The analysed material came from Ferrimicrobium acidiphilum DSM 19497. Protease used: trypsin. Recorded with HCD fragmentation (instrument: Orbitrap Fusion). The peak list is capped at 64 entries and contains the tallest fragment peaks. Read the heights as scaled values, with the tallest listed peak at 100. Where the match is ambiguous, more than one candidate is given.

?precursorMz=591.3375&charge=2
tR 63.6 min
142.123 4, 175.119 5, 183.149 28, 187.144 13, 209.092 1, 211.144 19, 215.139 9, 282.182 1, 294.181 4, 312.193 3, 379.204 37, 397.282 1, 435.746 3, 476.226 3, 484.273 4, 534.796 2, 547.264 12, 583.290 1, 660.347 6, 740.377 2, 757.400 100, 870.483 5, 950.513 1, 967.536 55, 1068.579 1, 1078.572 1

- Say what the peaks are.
  175.119 y1, 476.226 y3, 547.264 y4, 660.347 y5, 757.400 y6, 379.204 y6 2+, 870.483 y7, 435.746 y7 2+, 967.536 y8, 484.273 y8 2+, 1068.579 y9, 534.796 y9 2+, 215.139 b2, 312.193 b3, 740.377 y6-NH3, 950.513 y8-NH3, 294.181 b3-H2O, 187.144 a2, 183.149 internal-PL-CO, 211.144 internal-PL, 282.182 internal-PIA, 583.290 internal-PIAWD

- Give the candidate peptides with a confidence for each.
  ITPLPIAWDR
Conf.: very strong

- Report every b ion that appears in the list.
  b2 and b3.

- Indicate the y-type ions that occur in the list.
  y1, y3, y4, y5, y6, y7, y8 and y9.